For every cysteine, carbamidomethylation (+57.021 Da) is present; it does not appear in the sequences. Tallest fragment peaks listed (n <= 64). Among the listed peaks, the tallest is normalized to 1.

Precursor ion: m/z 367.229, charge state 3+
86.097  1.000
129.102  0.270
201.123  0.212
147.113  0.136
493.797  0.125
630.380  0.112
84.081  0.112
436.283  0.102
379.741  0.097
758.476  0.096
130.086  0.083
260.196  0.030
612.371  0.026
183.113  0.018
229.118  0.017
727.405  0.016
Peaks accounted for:
* 147.113 = y1
* 260.196 = y2
* 630.380 = y5
* 758.476 = y6
* 379.741 = y6²⁺
* 436.283 = y7²⁺
* 493.797 = y8²⁺
* 229.118 = b2
* 129.102 = y1-H2O
* 130.086 = y1-NH3
* 612.371 = y5-H2O
* 201.123 = a2
* 84.081 = immonium K-NH3
* 86.097 = immonium L/I
Matches:
1) IDLKEQLLK [99%]
Chemical formula: C50H90N12O15; Theoretical neutral mass: 1098.6649 Da; Bonds covered: 6 of 8; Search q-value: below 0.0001; Precursor neutral mass: 1098.665 Da; Stretches of unproven order: E5-L7

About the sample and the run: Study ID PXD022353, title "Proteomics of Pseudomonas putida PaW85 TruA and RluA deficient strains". The sample was prepared from Pseudomonas putida KT2440. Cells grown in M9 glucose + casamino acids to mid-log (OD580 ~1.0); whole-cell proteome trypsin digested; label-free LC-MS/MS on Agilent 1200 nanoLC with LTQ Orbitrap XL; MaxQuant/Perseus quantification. Sample details: strain: PaW85 (KT2440 isogenic); material: whole cells; genotype: wild type; medium: M9 glucose + casamino acids; time: mid-log phase. The sample was digested using trypsin. The measurements were made on LTQ Orbitrap XL.